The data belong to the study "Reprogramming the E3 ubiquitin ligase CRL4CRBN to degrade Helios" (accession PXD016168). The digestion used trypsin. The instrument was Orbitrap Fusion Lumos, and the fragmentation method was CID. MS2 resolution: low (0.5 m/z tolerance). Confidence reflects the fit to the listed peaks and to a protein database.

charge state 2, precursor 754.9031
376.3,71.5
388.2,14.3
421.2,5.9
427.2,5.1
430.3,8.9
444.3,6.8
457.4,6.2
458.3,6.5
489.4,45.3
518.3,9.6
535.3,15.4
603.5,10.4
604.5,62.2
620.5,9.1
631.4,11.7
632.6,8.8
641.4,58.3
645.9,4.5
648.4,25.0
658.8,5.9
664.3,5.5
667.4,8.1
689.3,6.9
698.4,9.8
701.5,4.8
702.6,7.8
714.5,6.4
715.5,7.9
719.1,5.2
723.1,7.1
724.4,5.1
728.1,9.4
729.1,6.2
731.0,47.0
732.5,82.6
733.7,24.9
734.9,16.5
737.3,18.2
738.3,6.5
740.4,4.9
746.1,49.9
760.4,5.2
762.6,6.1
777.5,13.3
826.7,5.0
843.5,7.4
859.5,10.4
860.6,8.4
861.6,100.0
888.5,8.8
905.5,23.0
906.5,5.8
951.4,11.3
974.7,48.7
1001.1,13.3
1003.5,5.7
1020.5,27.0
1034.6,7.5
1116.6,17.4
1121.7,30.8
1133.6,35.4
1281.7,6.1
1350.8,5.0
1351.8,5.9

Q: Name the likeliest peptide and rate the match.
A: LNC[Carbamidomethyl]FLEQDLK[TMT6plex] 99%

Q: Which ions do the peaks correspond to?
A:
- 376.3: y1
- 388.2: b3
- 489.4: y2
- 518.3: b4-NH3
- 535.3: b4
- 604.5: y3
- 631.4: b5-NH3
- 641.4: y8^2
- 648.4: b5
- 698.4: y9^2
- 714.5: y4-H2O
- 715.5: y4-NH3
- 732.5: y4
- 733.7: y4 iso1
- 746.1: precursor-H2O^2
- 760.4: b6-NH3
- 777.5: b6
- 843.5: y5-H2O
- 861.6: y5
- 888.5: b7-NH3
- 905.5: b7
- 906.5: b7 iso1
- 974.7: y6
- 1003.5: b8-NH3
- 1020.5: b8
- 1116.6: b9-NH3
- 1121.7: y7
- 1133.6: b9
- 1281.7: y8